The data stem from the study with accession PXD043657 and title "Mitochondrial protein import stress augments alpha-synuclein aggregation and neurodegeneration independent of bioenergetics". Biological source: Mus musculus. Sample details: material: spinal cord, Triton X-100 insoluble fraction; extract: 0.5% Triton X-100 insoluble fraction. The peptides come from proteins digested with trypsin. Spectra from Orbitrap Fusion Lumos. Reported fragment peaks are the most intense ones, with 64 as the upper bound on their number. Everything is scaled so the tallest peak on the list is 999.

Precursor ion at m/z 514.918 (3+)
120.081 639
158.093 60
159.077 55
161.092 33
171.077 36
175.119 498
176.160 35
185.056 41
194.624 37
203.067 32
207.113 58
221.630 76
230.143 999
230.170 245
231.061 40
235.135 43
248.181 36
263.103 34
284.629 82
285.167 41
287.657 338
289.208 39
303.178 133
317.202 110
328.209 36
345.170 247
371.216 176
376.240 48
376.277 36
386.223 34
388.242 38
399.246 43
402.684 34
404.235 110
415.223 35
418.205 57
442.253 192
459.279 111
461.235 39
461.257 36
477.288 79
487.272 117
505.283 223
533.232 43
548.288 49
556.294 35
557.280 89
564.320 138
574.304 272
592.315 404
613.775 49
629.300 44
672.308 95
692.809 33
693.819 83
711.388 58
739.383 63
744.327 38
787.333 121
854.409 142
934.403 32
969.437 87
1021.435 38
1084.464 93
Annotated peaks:
230.143: y4²⁺
120.081: Imm-F
175.119: y1
592.315: b4
287.657: y5²⁺
574.304: y5
345.170: y6²⁺
230.170: tag ion
505.283: b3
442.253: y4-NH3
371.216: y3-NH3
854.409: b6
564.320: a4
787.333: y7-NH3
487.272: b3-H2O
459.279: y4
317.202: b1
404.235: b2
672.308: y6-NH3
1084.464: b8
557.280: y5-NH3
969.437: b7
477.288: a3
221.630: y4-NH3²⁺
739.383: b5
158.093: y1-NH3
711.388: a5
613.775: y11²⁺
376.240: a2
285.167: int AGR
231.061: int DD
289.208: a1
388.242: y3
1021.435: y9-NH3
194.624: y3²⁺
556.294: y5-H2O
402.684: y7²⁺
386.223: b2-H2O
263.103: int FD
203.067: int DD-CO
934.403: y8-NH3
Shortlist:
* (+229.16)-SSTSFDDDAGRR [near certain, 99%]
PTMs: a TMT 6/10/11-plex tag on the N-terminus
Theoretical neutral mass: 1541.7273 Da
Intensity explained: 85%
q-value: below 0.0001
Taxon: Mus musculus
Precursor neutral mass: 1541.732 Da
Residues whose order the peaks leave open: G10-R11